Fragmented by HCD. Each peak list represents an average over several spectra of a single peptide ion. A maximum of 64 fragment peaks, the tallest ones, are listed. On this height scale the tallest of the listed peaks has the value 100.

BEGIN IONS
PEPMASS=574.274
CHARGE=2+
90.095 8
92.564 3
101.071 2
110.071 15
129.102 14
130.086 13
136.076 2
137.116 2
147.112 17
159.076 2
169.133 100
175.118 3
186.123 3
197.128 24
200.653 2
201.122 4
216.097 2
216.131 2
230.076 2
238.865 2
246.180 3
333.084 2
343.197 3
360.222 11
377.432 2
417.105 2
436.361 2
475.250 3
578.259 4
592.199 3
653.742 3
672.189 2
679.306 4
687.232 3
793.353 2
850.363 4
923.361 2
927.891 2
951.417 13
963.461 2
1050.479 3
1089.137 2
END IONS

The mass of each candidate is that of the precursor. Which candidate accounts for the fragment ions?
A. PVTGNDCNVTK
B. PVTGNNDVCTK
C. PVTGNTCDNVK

C, i.e. PVTGNTCDNVK. b and y ions matched in the spectrum: 7 for A, 7 for B and 11 for C.

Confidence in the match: 99%
Marked peaks: {"147.112": "y1", "246.180": "y2", "360.222": "y3", "475.250": "y4", "578.259": "y5", "679.306": "y6", "793.353": "y7", "850.363": "y8", "951.417": "y9", "1050.479": "y10", "197.128": "b2", "129.102": "y1-H2O", "130.086": "y1-NH3", "343.197": "y3-NH3", "169.133": "a2", "159.076": "internal-TG", "201.122": "internal-VT", "216.097": "internal-NT", "230.076": "internal-DN", "333.084": "internal-CDN"}